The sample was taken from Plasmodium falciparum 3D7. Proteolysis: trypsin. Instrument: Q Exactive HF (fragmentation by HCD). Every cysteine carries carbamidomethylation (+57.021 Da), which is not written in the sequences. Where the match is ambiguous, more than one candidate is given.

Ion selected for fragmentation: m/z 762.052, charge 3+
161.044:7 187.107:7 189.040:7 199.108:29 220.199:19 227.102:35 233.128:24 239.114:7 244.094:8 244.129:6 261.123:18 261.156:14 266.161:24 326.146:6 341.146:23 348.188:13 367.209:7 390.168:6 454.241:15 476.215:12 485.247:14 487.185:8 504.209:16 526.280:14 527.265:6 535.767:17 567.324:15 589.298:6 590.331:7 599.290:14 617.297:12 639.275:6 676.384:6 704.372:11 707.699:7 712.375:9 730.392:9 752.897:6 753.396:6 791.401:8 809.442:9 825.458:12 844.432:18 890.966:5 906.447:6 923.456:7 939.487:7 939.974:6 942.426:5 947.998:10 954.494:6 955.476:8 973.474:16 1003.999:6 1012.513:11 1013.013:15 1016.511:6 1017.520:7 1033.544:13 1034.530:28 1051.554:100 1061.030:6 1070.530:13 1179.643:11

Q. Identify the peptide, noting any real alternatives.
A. YPENYLSTHKPELLNHSNK 99%

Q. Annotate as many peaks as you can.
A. 1051.554 [y9], 227.102 [PE internal], 199.108 [PE-CO internal], 1034.530 [y9-NH3], 266.161 [HK internal], 233.128 [a2], 341.146 [PEN internal], 261.123 [b2], 504.209 [b4], 454.241 [STHK internal], 485.247 [y4], 599.290 [y5], 526.280 [y9^2], 261.156 [y2], 348.188 [y3], 1033.544 [y9-H2O], 825.458 [y7], 617.297 [b10^2], 476.215 [a4], 704.372 [PELLNH internal], 1179.643 [y10], 947.998 [y16^2], 712.375 [y6], 809.442 [y14^2], 487.185 [b4-NH3], 244.094 [EN internal], 367.209 [THK internal], 239.114 [TH internal], 939.487 [y16-NH3^2], 590.331 [y10^2], 707.699 [y18^3], 954.494 [y8], 753.396 [y13^2 M+1], 752.897 [y13^2], 390.168 [b3], 1061.030 [y18^2], 326.146 [STH internal], 244.129 [y2-NH3], 890.966 [y15^2]